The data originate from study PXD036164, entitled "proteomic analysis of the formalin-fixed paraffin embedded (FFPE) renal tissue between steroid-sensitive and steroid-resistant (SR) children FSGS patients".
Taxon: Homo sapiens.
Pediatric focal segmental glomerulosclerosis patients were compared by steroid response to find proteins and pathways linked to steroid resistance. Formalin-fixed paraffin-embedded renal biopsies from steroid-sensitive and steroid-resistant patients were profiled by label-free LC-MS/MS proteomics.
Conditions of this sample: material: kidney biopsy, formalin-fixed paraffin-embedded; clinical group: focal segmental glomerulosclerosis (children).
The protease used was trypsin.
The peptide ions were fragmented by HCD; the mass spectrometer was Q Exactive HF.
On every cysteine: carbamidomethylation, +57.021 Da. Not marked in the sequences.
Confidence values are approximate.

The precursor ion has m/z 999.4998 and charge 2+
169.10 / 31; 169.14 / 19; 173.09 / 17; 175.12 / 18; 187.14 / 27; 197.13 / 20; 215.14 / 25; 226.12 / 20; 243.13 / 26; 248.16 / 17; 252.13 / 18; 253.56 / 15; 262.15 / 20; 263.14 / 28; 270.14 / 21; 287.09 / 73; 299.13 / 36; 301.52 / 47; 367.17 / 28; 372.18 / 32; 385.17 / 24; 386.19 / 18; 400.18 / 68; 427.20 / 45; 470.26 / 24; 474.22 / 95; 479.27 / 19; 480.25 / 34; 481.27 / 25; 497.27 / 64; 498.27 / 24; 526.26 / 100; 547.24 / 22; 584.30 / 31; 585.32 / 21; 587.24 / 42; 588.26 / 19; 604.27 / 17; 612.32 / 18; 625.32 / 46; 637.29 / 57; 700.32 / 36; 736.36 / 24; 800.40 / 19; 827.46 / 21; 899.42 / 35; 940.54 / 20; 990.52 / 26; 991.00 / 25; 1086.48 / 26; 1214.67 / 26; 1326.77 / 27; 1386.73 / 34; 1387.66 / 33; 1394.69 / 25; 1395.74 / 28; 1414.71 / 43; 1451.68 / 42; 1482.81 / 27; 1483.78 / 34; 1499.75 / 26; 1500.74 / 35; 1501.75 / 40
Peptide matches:
#1 (+27.99)-EEIFGPVLSVYVYPDDK	fairly confident
Modifications: formylation on the N-terminus
Chemical formula: C94H136N18O30
Calculated monoisotopic mass: 1996.9670 Da
Error: +9.0 ppm
Share of listed intensity explained: 26%
Cleavages seen: 10 of 16
Protein match: Delta-1-pyrroline-5-carboxylate dehydrogenase, mitochondrial (ALDH4A1, P30038)
Protein's organism: Homo sapiens
Observed mass: 1996.985 Da
Order not fixed by the main ion series: E1-E2, P6-V7, L8-V10, P14-D15, D16-K17
Annotated peaks: {"262.15": "y(2)", "474.22": "y(4)", "637.29": "y(5)", "736.36": "y(6)", "899.42": "y(7)", "1394.69": "y(12)", "287.09": "b(2)", "400.18": "b(3)", "547.24": "b(4)", "604.27": "b(5)", "800.40": "b(7)", "372.18": "a(3)", "991.00": "parent-NH3²⁺"}